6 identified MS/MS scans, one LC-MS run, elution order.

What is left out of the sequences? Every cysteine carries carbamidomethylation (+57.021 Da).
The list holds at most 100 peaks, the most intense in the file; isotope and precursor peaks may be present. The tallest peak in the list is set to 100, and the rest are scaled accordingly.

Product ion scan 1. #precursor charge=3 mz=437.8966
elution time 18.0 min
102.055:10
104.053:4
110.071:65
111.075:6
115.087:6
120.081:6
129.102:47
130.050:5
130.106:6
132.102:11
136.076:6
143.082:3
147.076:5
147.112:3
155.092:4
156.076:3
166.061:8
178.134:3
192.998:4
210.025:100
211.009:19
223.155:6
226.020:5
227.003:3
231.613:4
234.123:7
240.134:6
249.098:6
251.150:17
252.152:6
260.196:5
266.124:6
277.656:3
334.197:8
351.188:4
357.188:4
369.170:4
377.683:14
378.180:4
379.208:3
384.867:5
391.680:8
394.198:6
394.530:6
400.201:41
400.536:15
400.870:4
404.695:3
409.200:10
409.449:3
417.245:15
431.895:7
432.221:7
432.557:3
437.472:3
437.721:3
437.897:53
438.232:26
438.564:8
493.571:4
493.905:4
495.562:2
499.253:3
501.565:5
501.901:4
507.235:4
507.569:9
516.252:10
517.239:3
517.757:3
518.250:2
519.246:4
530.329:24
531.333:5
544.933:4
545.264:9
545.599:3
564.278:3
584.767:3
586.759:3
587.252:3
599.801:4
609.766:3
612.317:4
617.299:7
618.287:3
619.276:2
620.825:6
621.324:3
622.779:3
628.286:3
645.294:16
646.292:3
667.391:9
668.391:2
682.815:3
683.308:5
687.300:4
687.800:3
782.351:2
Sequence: ASRSNEHIREL
ID confidence: 0.99
Modified residues: none | Elemental formula: C53H90N20O19 | Calculated monoisotopic mass: 1310.6691 Da | Precursor error: -0.9 ppm | Species: Homo sapiens | Measured neutral mass: 1310.668 Da
Fragment assignments: 102.055 (imm(E)) | 110.071 (imm(H)) | 111.075 (imm(H) isotope) | 132.102 (y1) | 334.197 (y5²⁺) | 391.680 (b7²⁺) | 417.245 (y3) | 431.895 (parent-H2O³⁺) | 432.221 (parent-NH3³⁺) | 432.557 (parent-NH3³⁺ isotope) | 437.897 (parent³⁺) | 438.232 (parent³⁺ isotope) | 438.564 (parent³⁺ 2nd isotope) | 499.253 (y8²⁺) | 516.252 (b5) | 517.757 (b9-NH3²⁺) | 530.329 (y4) | 531.333 (y4 isotope) | 617.299 (a6) | 620.825 (y10²⁺) | 621.324 (y10²⁺ isotope) | 645.294 (b6) | 646.292 (b6 isotope) | 667.391 (y5) | 668.391 (y5 isotope) | 782.351 (b7)

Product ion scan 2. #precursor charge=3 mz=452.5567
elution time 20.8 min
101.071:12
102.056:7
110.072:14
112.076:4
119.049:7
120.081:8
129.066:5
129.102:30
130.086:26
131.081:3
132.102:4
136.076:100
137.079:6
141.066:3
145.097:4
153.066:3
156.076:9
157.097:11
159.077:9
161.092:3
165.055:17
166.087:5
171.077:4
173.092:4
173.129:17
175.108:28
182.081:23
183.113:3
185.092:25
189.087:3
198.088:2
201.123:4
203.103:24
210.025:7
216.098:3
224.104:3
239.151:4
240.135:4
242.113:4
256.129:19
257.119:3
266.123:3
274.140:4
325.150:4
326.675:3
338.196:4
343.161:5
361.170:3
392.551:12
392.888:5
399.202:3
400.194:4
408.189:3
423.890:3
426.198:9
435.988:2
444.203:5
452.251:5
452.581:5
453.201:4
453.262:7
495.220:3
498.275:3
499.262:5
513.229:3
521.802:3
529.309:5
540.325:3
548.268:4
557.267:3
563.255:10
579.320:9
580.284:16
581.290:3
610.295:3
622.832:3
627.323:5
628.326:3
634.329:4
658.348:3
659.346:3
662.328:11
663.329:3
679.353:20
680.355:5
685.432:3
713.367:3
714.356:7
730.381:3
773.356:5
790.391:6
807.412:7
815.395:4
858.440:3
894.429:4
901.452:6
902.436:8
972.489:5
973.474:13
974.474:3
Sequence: TTASTSQVRQNY
ID confidence: 0.99
Modified residues: none | Elemental formula: C55H90N18O22 | Calculated monoisotopic mass: 1354.6477 Da | Precursor error: +0.4 ppm | Species: Homo sapiens | Measured neutral mass: 1354.648 Da
Fragment assignments: 101.071 (imm(Q)) | 131.081 (int. AS-CO) | 136.076 (imm(Y)) | 137.079 (imm(Y) isotope) | 141.066 (int. AS-H2O) | 145.097 (int. TA-CO) | 159.077 (int. AS) | 161.092 (int. ST-CO) | 171.077 (int. ST-H2O) | 173.092 (int. TA) | 175.108 (a2) | 182.081 (y1) | 185.092 (b2-H2O) | 189.087 (int. ST) | 198.088 (int. SQ-H2O) | 203.103 (b2) | 216.098 (int. SQ) | 256.129 (b3-H2O) | 274.140 (b3) | 343.161 (b4-H2O) | 361.170 (b4) | 498.275 (int. VRQN) | 563.255 (y4-NH3) | 580.284 (y4) | 581.290 (y4 isotope) | 662.328 (y5-NH3) | 663.329 (y5-NH3 isotope) | 679.353 (y5) | 680.355 (y5 isotope) | 790.391 (y6-NH3) | 807.412 (y6)

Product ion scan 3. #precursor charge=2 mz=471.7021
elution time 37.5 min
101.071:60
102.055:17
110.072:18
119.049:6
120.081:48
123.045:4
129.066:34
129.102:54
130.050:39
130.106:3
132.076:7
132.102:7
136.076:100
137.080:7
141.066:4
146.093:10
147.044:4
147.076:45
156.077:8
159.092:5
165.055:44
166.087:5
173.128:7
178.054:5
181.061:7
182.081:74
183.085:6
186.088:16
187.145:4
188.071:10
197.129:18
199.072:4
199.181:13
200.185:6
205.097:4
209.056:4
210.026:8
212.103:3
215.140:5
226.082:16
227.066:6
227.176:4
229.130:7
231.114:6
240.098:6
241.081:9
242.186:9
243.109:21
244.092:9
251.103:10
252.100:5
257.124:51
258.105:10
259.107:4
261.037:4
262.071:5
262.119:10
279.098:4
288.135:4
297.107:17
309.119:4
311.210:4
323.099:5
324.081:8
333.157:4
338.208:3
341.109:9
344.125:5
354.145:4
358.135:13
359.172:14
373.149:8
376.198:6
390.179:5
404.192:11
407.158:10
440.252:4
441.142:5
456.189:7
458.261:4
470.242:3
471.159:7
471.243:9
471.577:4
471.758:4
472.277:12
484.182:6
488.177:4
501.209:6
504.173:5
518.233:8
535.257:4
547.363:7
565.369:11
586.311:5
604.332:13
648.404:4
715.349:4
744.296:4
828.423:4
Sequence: AGQFNQDY
ID confidence: 0.99
Modified residues: none | Elemental formula: C41H55N11O15 | Calculated monoisotopic mass: 941.3879 Da | Precursor error: +1.8 ppm | Species: Homo sapiens | Measured neutral mass: 941.390 Da
Fragment assignments: 101.071 (a2) | 120.081 (imm(F)) | 129.066 (b2) | 136.076 (imm(Y)) | 137.080 (imm(Y) isotope) | 182.081 (y1) | 183.085 (y1 isotope) | 229.130 (a3) | 240.098 (b3-NH3) | 257.124 (b3) | 279.098 (y2-H2O) | 297.107 (y2) | 333.157 (int. GQF) | 358.135 (int. NQD) | 376.198 (a4) | 390.179 (int. QFN) | 404.192 (b4) | 407.158 (y3-H2O) | 501.209 (b5-NH3) | 518.233 (b5) | 744.296 (b7-NH3)

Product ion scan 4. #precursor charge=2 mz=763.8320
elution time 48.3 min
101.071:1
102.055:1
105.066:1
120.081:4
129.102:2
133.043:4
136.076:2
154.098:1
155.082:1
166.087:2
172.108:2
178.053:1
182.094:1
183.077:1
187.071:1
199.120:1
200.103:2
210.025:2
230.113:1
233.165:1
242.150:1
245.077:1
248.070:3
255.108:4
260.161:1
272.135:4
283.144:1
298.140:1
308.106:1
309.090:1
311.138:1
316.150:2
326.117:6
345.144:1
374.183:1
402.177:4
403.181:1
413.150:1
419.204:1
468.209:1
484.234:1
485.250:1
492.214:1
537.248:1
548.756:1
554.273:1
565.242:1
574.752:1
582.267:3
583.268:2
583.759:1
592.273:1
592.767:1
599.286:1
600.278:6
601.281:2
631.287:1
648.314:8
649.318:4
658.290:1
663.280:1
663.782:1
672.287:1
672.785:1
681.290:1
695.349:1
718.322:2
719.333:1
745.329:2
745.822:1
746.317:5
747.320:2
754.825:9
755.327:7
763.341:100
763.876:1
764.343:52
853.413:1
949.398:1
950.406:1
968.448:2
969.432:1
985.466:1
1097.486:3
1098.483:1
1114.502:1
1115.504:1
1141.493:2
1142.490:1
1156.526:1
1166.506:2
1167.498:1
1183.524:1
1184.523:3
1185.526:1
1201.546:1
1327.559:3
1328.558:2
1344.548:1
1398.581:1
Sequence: QAGEGRLGTDESCF
ID confidence: 0.99
Modified residues: only the fixed ones | Elemental formula: C61H95N19O25S | Calculated monoisotopic mass: 1525.6467 Da | Precursor error: +1.8 ppm | Species: Homo sapiens | Measured neutral mass: 1525.649 Da
Fragment assignments: 101.071 (a1) | 102.055 (imm(E)) | 120.081 (imm(F)) | 133.043 (imm(C(cam))) | 166.087 (y1) | 172.108 (a2) | 182.094 (b2-H2O) | 183.077 (b2-NH3) | 200.103 (b2) | 308.106 (y2-H2O) | 326.117 (y2) | 413.150 (y3) | 484.234 (b10-H2O²⁺) | 548.756 (b11-H2O²⁺) | 582.267 (b6-NH3) | 583.268 (b6-NH3 isotope) | 592.273 (b12-H2O²⁺) | 592.767 (b12-NH3²⁺) | 599.286 (b6) | 672.287 (b13-H2O²⁺) | 672.785 (b13-H2O²⁺ isotope) | 681.290 (b13²⁺) | 695.349 (b7-NH3) | 754.825 (parent-H2O²⁺) | 755.327 (parent-H2O²⁺ isotope) | 853.413 (b9-NH3) | 968.448 (b10-NH3) | 985.466 (b10) | 1097.486 (b11-NH3) | 1098.483 (b11-NH3 isotope) | 1114.502 (b11) | 1115.504 (b11 isotope) | 1141.493 (y10) | 1142.490 (y10 isotope) | 1183.524 (b12-H2O) | 1184.523 (b12-NH3) | 1185.526 (b12-NH3 isotope) | 1201.546 (b12) | 1327.559 (y12) | 1328.558 (y12 isotope) | 1344.548 (b13-NH3) | 1398.581 (y13)

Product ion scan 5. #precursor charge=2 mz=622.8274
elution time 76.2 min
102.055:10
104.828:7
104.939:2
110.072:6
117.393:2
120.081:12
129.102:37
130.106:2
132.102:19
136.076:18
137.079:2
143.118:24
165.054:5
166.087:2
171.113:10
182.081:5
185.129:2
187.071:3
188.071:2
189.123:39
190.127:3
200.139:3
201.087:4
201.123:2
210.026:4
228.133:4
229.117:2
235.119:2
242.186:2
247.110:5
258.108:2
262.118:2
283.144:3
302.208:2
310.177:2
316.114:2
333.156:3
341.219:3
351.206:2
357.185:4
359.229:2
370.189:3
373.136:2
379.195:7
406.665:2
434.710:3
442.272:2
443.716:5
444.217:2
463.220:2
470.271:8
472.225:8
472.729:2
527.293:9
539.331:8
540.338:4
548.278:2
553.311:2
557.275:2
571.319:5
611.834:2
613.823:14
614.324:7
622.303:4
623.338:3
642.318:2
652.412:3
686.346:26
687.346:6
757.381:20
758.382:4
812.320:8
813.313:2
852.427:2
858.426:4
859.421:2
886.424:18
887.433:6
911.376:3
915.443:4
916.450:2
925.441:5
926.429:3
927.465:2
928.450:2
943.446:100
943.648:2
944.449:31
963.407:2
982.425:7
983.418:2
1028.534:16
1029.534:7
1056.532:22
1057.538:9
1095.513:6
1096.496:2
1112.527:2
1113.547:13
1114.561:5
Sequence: RAEITDAEGLGL
ID confidence: 0.99
Modified residues: none | Elemental formula: C52H89N15O20 | Calculated monoisotopic mass: 1243.6408 Da | Precursor error: -0.5 ppm | Species: Homo sapiens | Measured neutral mass: 1243.640 Da
Fragment assignments: 102.055 (imm(E)) | 132.102 (y1) | 171.113 (y2-H2O) | 187.071 (int. DA) | 189.123 (y2) | 190.127 (y2 isotope) | 201.087 (int. AE) | 228.133 (int. GLG) | 258.108 (int. AEG) | 302.208 (y3) | 316.114 (int. DAE) | 341.219 (y4-H2O) | 357.185 (b3) | 359.229 (y4) | 370.189 (b7-H2O²⁺) | 373.136 (int. DAEG) | 379.195 (b7²⁺) | 434.710 (b8-H2O²⁺) | 443.716 (b8²⁺) | 444.217 (b8²⁺ isotope) | 463.220 (b9-H2O²⁺) | 470.271 (b4) | 472.225 (b9²⁺) | 472.729 (b9²⁺ isotope) | 548.278 (b11-H2O²⁺) | 553.311 (b5-H2O) | 557.275 (b11²⁺) | 571.319 (b5) | 613.823 (parent-H2O²⁺) | 614.324 (parent-H2O²⁺ isotope) | 686.346 (b6) | 687.346 (b6 isotope) | 757.381 (b7) | 758.382 (b7 isotope) | 858.426 (a8) | 886.424 (b8) | 887.433 (b8 isotope) | 925.441 (b9-H2O) | 943.446 (b9) | 944.449 (b9 isotope) | 1028.534 (a10) | 1029.534 (a10 isotope) | 1056.532 (b10) | 1057.538 (b10 isotope) | 1113.547 (b11)

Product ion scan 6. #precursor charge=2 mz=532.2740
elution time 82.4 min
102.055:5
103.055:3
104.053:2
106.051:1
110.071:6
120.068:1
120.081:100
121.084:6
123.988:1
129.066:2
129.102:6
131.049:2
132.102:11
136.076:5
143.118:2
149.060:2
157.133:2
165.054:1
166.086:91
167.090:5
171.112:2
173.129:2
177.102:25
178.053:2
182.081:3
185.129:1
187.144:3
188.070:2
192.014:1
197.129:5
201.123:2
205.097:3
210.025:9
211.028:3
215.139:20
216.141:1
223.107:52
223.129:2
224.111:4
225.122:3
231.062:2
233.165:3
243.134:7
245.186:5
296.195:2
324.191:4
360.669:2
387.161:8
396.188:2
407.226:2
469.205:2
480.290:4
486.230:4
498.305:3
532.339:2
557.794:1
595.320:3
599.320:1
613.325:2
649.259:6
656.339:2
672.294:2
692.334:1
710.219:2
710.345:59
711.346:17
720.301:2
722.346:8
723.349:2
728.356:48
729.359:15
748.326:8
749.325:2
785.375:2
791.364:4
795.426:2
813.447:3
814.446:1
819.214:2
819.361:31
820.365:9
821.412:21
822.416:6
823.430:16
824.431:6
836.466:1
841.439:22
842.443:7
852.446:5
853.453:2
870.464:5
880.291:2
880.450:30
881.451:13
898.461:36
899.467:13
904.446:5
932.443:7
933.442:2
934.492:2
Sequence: ELVRDDLGF
ID confidence: 0.99
Modified residues: none | Elemental formula: C47H74N12O16 | Calculated monoisotopic mass: 1062.5346 Da | Precursor error: -1.1 ppm | Species: Homo sapiens | Measured neutral mass: 1062.533 Da
Fragment assignments: 102.055 (a1) | 120.081 (imm(F)) | 121.084 (imm(F) isotope) | 143.118 (int. LG-CO) | 166.086 (y1) | 167.090 (y1 isotope) | 171.112 (int. LG) | 205.097 (y2-H2O) | 215.139 (a2) | 216.141 (a2 isotope) | 223.107 (y2) | 224.111 (y2 isotope) | 225.122 (b2-H2O) | 231.062 (int. DD) | 243.134 (b2) | 324.191 (b3-H2O) | 387.161 (int. RDD) | 480.290 (b4-H2O) | 486.230 (int. VRDD) | 498.305 (b4) | 595.320 (b5-H2O) | 613.325 (b5) | 710.345 (b6-H2O) | 711.346 (b6-H2O isotope) | 722.346 (y6) | 723.349 (y6 isotope) | 728.356 (b6) | 729.359 (b6 isotope) | 813.447 (a7) | 814.446 (a7 isotope) | 821.412 (y7) | 822.416 (y7 isotope) | 823.430 (b7-H2O) | 824.431 (b7-H2O isotope) | 841.439 (b7) | 842.443 (b7 isotope) | 870.464 (a8) | 880.450 (b8-H2O) | 881.451 (b8-H2O isotope) | 898.461 (b8) | 899.467 (b8 isotope) | 934.492 (y8)

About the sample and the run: Taxon: Homo sapiens. Experimental condition: material: prefrontal cortex, sarkosyl-insoluble filament extract; clinical group: FTLD-TDP type C; extract: sarkosyl-insoluble, chymotrypsin digest; fraction: 1. Proteins were proteolysed with chymotrypsin. Instrument = Q Exactive Plus; fragmentation = HCD.